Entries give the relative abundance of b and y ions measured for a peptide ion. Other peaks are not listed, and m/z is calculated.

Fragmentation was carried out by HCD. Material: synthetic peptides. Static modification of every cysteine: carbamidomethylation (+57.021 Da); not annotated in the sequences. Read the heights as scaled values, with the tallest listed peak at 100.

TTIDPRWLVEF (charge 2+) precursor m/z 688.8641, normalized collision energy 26
166.09 31.0 y1; 203.10 53.0 b2;
295.13 26.0 y2; 316.19 3.0 b3;
394.20 8.0 y3; 431.21 26.0 b4;
435.73 1.0 b7++; 473.76 4.0 y7++;
492.27 9.0 b8++; 541.80 11.0 b9++;
587.82 9.0 y9++; 606.32 25.0 b10++;
638.34 2.0 y10++; 684.37 4.0 b6;
693.36 1.0 y5; 849.46 2.0 y6;
870.45 7.0 b7; 946.51 100.0 y7;
983.53 35.0 b8; 1061.54 33.0 y8;
1082.60 88.0 b9; 1174.63 29.0 y9;
1211.64 26.0 b10; 1275.67 1.0 y10

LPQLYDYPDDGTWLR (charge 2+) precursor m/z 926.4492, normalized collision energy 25
175.12 7.0 y1; 211.14 10.0 b2;
288.20 3.0 y2; 339.20 47.0 b3;
452.29 38.0 b4; 474.28 6.0 y3;
480.23 1.0 y8++; 561.76 1.0 y9++;
615.35 22.0 b5; 632.35 23.0 y5;
730.38 33.0 b6; 747.38 13.0 y6;
821.38 15.0 y13++; 862.41 4.0 y7;
869.91 100.0 y14++; 893.44 26.0 b7;
959.46 89.0 y8; 990.49 1.0 b8;
1105.52 5.0 b9; 1122.52 39.0 y9;
1220.55 7.0 b10; 1237.55 39.0 y10;
1400.61 41.0 y11; 1513.70 17.0 y12;
1641.75 7.0 y13

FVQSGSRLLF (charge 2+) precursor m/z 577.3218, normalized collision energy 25
166.09 27.0 y1; 247.14 48.0 b2;
279.17 9.0 y2; 375.20 28.0 b3;
381.70 6.0 b7++; 438.24 21.0 b8++;
454.25 49.0 y8++; 462.23 7.0 b4;
494.78 19.0 b9++; 503.79 8.0 y9++;
548.36 3.0 y4; 635.39 7.0 y5;
692.41 34.0 y6; 762.39 7.0 b7;
779.44 86.0 y7; 875.47 21.0 b8;
907.50 100.0 y8; 988.56 13.0 b9;
1006.57 4.0 y9

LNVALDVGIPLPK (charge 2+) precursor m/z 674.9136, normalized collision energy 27
147.11 2.0 y1; 228.13 100.0 b2;
244.17 38.0 y2; 327.20 49.0 b3;
357.25 3.0 y3; 398.24 30.0 b4;
454.30 68.0 y4; 511.32 9.0 b5;
561.35 3.0 y11++; 567.39 9.0 y5;
624.41 44.0 y6; 626.35 9.0 b6;
723.48 28.0 y7; 725.42 5.0 b7;
782.44 8.0 b8; 838.50 75.0 y8;
895.52 7.0 b9; 951.59 74.0 y9;
1022.62 94.0 y10; 1105.66 3.0 b11;
1121.69 39.0 y11; 1235.74 4.0 y12